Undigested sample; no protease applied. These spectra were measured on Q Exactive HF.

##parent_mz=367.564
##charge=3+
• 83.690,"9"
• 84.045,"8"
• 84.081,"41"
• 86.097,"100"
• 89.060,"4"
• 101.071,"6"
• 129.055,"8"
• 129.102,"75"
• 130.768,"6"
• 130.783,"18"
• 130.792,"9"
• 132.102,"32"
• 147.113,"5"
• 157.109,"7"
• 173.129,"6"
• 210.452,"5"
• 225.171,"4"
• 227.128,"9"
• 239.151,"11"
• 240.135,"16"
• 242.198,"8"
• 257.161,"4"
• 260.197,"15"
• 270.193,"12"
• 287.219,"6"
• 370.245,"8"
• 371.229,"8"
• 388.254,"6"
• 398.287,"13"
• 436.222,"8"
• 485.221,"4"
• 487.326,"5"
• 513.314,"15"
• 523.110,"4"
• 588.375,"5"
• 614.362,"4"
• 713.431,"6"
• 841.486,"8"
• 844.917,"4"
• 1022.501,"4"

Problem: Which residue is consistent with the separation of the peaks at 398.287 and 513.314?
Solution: The residue mass of aspartate (D) is 115.027, which matches the gap of 115.027.

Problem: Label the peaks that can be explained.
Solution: immonium Q-NH3 at 84.045, immonium K-NH3 at 84.081, immonium L/I at 86.097, immonium Q at 101.071, y1+ at 132.102, a2+ at 242.198, b4++ at 257.161, y2+ at 260.197, b2+ at 270.193, y3-H2O+ at 370.245, y3-NH3+ at 371.229, y3+ at 388.254, b3+ at 398.287, y4+ at 487.326, b4+ at 513.314, y5+ at 588.375, b5+ at 614.362, b6+ at 713.431, b7+ at 841.486

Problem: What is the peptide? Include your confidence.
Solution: RIKDTVQKL (confidence 0.99)

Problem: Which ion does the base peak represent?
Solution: The m/z 86.097 peak is immonium L/I, meaning the immonium ion of leucine or isoleucine.

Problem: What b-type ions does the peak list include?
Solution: b2, b3, b4, b5, b6 and b7.